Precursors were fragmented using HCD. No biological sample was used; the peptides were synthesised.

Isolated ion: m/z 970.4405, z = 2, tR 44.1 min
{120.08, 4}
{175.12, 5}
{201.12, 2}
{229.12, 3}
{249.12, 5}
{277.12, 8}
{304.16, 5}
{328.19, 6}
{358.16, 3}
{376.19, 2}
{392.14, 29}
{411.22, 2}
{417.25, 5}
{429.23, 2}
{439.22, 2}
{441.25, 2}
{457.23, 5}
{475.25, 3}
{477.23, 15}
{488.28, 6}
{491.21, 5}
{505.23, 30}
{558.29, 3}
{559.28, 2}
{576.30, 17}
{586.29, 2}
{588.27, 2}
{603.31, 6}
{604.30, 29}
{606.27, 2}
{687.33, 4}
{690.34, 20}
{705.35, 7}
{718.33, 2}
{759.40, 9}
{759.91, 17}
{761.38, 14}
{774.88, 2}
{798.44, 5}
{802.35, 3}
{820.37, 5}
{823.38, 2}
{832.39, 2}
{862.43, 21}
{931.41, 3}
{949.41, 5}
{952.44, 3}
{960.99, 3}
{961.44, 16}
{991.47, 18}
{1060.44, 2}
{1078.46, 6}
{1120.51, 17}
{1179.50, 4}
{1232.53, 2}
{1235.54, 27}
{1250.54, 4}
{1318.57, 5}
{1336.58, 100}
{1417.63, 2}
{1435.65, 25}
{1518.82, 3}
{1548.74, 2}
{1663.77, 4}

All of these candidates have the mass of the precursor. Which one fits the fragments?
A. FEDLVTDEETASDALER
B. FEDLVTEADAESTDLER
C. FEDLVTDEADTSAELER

A; FEDLVTDEETASDALER.

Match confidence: 99%
Peak identities: imm F = 120.08; y1 = 175.12; int. VT = 201.12; int. DL = 229.12; a2 = 249.12; b2 = 277.12; y2 = 304.16; int. DLV = 328.19; int. EDL = 358.16; b3 = 392.14; y3 = 417.25; int. DLVT = 429.23; int. EDLV = 457.23; a4 = 477.23; y4 = 488.28; b4 = 505.23; a5 = 576.30; b5-H2O = 586.29; y5 = 603.31; b5 = 604.30; b6-H2O = 687.33; y6 = 690.34; b6 = 705.35; y13^2+ = 718.33; y7 = 761.38; y14^2+ = 774.88; b7 = 820.37; y15-H2O^2+ = 823.38; y15^2+ = 832.39; y8 = 862.43; b8-H2O = 931.41; b8 = 949.41; p-H2O^2+ = 961.44; y9 = 991.47; b9-H2O = 1060.44; b9 = 1078.46; y10 = 1120.51; b10 = 1179.50; b11-H2O = 1232.53; y11 = 1235.54; b11 = 1250.54; y12-H2O = 1318.57; y12 = 1336.58; y13 = 1435.65; y14 = 1548.74; y15 = 1663.77